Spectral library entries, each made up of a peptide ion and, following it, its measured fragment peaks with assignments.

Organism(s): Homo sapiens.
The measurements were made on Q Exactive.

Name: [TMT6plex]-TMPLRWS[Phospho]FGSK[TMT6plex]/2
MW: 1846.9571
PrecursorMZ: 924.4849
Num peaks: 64
101.0713 5
102.0554 7
104.0532 3 M immonium
110.0717 11
115.0868 4
120.0809 9 F immonium
136.0758 14
138.0550 21
141.1022 6
144.0656 4
155.0815 4
159.0761 4
167.0816 8
168.0656 5
169.0972 9
169.1335 5
173.1496 8
175.1190 6
175.1561 4
176.1596 9
181.0969 4
185.0919 7
186.0760 4
186.1531 4
188.1598 6
195.0765 5
199.0715 6
199.1078 4
204.0866 8
212.1027 4
213.0869 4
217.0818 5
226.1185 5
230.1702 100 whole tag
240.1336 6
245.0764 3
248.1805 16
254.1136 6
272.1719 4
303.2234 3 a1
313.2434 4
315.2592 6
331.2177 12 b1
343.2540 6
376.2755 43 y1
383.1553 6
391.1252 4
401.1659 5
444.3020 7
462.2585 10 b2
463.3075 8 y2
473.3290 7
477.3237 7
520.3297 5 y3
553.3086 4
557.3855 7
624.3904 4
667.3976 7 y4
736.4183 5 y5-H3PO4
866.9888 6
875.4973 26 precursor-H3PO4 2+
884.5041 6
1083.5925 5 b7-H3PO4
1592.8608 7
ID confidence: 99%